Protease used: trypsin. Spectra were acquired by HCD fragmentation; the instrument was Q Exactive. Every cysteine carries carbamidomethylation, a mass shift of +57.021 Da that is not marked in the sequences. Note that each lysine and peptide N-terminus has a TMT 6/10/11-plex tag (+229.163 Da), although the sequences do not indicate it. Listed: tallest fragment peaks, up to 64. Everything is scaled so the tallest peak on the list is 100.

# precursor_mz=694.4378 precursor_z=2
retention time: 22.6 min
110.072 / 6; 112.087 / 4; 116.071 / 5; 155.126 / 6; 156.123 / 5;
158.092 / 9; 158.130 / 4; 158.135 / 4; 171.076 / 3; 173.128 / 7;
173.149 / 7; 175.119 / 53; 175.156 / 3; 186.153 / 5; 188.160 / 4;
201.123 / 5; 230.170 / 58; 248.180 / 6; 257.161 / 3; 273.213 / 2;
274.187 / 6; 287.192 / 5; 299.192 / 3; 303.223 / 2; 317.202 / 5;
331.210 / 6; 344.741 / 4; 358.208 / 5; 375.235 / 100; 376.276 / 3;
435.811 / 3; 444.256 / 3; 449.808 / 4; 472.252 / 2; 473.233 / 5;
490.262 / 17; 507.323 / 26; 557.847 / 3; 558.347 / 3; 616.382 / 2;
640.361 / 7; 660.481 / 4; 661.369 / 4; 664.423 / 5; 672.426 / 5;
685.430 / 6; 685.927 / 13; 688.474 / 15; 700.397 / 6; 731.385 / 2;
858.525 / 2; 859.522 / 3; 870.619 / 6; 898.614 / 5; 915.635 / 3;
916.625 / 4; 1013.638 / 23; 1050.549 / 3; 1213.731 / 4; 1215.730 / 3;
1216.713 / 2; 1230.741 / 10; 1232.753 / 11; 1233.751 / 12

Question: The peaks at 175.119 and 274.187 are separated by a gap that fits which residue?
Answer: The two peaks differ by 99.068; this matches valine (V), residue mass 99.068.

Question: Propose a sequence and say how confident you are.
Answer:
1. TKPLN(deam)TVR 99%

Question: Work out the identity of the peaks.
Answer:
112.087: immonium R-NH3
158.092: y1-NH3
173.128: internal TV-CO
175.119: y1
201.123: internal TV
230.170: whole tag
257.161: y2-NH3
274.187: y2
303.223: a1
358.208: y3-NH3
375.235: y3
449.808: b4++
472.252: y4-H2O
473.233: y4-NH3
490.262: y4
507.323: b5++
557.847: b6++
558.347: b6++ isotope
660.481: a2
685.430: prec-H2O++
685.927: prec-NH3++
688.474: b2
700.397: y6
870.619: a4
898.614: b4
1013.638: b5

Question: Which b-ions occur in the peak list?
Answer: b2, b4, b5 and b6.

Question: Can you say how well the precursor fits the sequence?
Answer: The calculated value is m/z 694.4373, and the resulting error is +0.7 ppm.

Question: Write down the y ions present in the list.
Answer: y1, y2, y3, y4 and y6.

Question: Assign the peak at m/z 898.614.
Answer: m/z 898.614 = b4; the first 4 residues (TKPL), charge 1+.